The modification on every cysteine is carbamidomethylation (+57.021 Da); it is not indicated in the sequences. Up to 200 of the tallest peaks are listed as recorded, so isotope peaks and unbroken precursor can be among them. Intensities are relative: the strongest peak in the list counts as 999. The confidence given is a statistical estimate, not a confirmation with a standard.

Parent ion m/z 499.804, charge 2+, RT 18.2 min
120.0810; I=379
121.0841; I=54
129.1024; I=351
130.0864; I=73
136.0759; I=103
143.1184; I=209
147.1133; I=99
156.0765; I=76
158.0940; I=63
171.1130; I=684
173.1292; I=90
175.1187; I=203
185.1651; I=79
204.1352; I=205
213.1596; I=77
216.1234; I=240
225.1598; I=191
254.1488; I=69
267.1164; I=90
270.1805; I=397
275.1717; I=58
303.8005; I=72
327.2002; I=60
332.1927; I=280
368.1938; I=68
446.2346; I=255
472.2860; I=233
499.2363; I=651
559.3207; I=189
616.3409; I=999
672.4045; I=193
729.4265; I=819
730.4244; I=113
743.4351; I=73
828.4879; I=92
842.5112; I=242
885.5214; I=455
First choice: IGVLGLNGAGK
Chance of being right: 99%
Modified residues: none
Theoretical neutral mass: 997.5920 Da
Bond coverage: 10 of 10
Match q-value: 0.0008
Protein: Energy-dependent translational throttle protein EttA (ettA, P0A9W4)
Location: 35-45
Observed mass: 997.593 Da
Residues whose order the peaks leave open: none
Assigned peaks:
* 616.3409 = y7
* 729.4265 = y8
* 171.1130 = b2
* 885.5214 = y10
* 270.1805 = b3
* 129.1024 = y1-H2O
* 332.1927 = y4
* 446.2346 = y5
* 143.1184 = a2
* 204.1352 = y2
* 559.3207 = y6
* 730.4244 = y8 M+1
* 147.1133 = y1
* 828.4879 = y9
* 185.1651 = internal VL-CO
* 213.1596 = internal VL
* 130.0864 = y1-NH3
* 327.2002 = internal GVLG
* 275.1717 = y3

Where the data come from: Material from Escherichia coli was analysed. Conditions of this sample: strain: JW0336 (Keio collection, lacI deletion); material: affinity-purified Pdu microcompartments; treatment: L-arabinose induction; dose: 0.4% L-arabinose; time: 1 h induction; medium: M9 minimal medium with 0.2% glucose; extract: SDS-PAGE gel band tryptic digest; method: nanoLC C18, solariX XR FT-ICR, HCD MS/MS. Digestion enzyme: trypsin. Tandem mass spectra were obtained by HCD.